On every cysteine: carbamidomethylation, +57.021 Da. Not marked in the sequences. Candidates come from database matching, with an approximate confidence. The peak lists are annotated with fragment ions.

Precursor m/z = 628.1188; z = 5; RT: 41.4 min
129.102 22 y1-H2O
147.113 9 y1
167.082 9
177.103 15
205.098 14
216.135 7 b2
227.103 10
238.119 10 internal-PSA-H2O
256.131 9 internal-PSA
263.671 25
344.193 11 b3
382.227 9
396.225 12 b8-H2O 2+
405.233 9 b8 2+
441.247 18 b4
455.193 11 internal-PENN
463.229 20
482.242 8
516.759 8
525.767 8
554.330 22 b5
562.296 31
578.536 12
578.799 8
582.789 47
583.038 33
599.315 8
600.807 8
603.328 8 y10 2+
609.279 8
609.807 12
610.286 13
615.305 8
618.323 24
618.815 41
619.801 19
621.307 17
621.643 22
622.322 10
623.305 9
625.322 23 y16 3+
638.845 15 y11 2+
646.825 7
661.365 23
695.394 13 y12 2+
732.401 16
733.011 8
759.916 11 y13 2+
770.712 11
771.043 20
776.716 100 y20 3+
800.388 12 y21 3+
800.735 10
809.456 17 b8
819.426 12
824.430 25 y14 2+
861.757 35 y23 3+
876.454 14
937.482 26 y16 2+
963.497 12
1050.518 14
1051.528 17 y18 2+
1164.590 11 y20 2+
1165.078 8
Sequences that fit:
* SKQPLPSAPENNPEEELASKQKNEESKK (99%)
Chemical formula: C132H218N38O50
Monoisotopic mass: 3135.5684 Da
Explained intensity: 43%
Bond coverage: 14 of 27
From protein: Aurora kinase A (AURKA, O14965)
Protein's organism: Homo sapiens
Residues the ladder does not order: S1-K2, P6-S7, P9-E10, P13-E14, S19-K27

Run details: This one is from Homo sapiens. Sample details: material: cultured breast cancer cells. Cleavage enzyme: trypsin. Fragmentation mode: HCD.